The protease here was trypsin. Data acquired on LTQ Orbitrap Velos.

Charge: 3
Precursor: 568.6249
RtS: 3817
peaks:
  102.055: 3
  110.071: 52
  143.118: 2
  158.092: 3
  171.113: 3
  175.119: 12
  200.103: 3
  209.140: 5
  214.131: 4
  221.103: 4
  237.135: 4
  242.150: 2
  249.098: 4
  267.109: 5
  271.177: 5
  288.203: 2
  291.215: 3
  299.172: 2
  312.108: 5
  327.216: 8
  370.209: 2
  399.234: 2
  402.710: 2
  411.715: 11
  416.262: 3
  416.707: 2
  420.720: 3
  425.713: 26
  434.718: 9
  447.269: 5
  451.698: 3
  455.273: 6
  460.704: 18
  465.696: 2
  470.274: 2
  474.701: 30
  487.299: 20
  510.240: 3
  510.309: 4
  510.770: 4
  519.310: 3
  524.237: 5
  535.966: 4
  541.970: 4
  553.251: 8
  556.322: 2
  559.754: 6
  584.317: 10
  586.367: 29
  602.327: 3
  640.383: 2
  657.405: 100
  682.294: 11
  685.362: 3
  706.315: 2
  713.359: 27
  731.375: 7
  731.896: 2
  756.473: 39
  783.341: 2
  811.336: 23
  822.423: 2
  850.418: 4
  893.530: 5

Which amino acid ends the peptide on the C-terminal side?
R (arginine).

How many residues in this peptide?
It contains 13 residues.

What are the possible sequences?
  [iTRAQ4plex]-S[Phospho]LQEEHVAVAQLR (0.99)

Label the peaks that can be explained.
{"175.119": "y(1)", "288.203": "y(2)", "416.262": "y(3)", "487.299": "y(4)", "586.367": "y(5)", "657.405": "y(6)", "756.473": "y(7)", "893.530": "y(8)", "447.269": "y(8)^2", "312.108": "b(1)", "553.251": "b(3)", "682.294": "b(4)", "811.336": "b(5)", "474.701": "b(6)^2", "524.237": "b(7)^2", "559.754": "b(8)^2", "158.092": "y(1)-NH3", "271.177": "y(2)-NH3", "399.234": "y(3)-NH3", "470.274": "y(4)-NH3", "640.383": "y(6)-NH3", "327.216": "b(2)-H3PO4", "455.273": "b(3)-H3PO4", "584.317": "b(4)-H3PO4", "713.359": "b(5)-H3PO4", "850.418": "b(6)-H3PO4", "425.713": "b(6)-H3PO4^2", "465.696": "b(6)-H2O^2", "510.770": "b(8)-H3PO4^2", "783.341": "a(5)", "535.966": "prec-H3PO4^3", "143.118": "int. VA-CO", "171.113": "int. VA", "200.103": "int. AQ", "209.140": "int. HV-CO", "237.135": "int. HV", "242.150": "int. LQ", "249.098": "int. EH-H2O", "267.109": "int. EH", "299.172": "int. VAQ", "370.209": "int. AVAQ", "102.055": "imm. E", "110.071": "imm. H"}

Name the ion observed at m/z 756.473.
m/z: 756.473 | Ion: y(7) | Description: the last 7 residues (VAVAQLR), charge 1+

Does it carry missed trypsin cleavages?
None were missed.